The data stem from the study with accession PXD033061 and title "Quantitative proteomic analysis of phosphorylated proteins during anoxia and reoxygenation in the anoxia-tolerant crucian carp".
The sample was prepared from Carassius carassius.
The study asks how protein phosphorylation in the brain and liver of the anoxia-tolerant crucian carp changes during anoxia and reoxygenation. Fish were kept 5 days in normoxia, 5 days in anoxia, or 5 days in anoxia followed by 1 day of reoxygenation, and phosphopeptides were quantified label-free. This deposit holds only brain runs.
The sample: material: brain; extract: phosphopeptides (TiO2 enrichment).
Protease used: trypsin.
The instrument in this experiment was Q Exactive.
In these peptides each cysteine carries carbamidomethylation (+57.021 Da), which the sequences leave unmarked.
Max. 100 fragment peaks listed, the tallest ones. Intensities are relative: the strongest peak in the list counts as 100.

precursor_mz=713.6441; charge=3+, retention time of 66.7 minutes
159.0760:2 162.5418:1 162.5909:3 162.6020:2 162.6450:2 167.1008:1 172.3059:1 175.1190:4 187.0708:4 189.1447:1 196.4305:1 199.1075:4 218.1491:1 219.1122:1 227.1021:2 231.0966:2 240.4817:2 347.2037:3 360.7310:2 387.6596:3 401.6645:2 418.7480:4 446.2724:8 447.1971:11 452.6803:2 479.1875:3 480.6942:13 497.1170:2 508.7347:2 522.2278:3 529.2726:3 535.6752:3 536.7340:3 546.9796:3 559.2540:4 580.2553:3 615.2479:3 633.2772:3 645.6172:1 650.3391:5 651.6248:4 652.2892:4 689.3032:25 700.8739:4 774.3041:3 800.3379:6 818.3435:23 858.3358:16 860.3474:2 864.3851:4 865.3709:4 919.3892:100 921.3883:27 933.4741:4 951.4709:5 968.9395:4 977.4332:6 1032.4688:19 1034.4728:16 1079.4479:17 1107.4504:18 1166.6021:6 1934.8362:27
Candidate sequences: {"ADPEHDHTGFLTEY[Phospho]VATR": "99%"}
Mods: phosphorylation on Y14
Calculated monoisotopic mass: 2137.9106 Da
Explained intensity: 61%
Cleavages seen: 9 of 17
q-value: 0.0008
Neutral mass: 2137.910 Da
Specificity: one end was not made by the enzyme
Assignments: 159.08 = a2; 175.12 = y1; 187.07 = b2; 199.11 = internal PE-CO; 227.10 = internal PE; 231.10 = internal TE; 347.20 = y3; 446.27 = y4; 479.19 = internal DPEH; 480.69 = b9 2+; 651.62 = y16 3+; 652.29 = b12-H2O 2+; 689.30 = y5; 800.34 = y6-H2O; 818.34 = y6; 919.39 = y7; 1032.47 = y8; 1079.45 = a10; 1107.45 = b10; 1934.84 = y16-H2O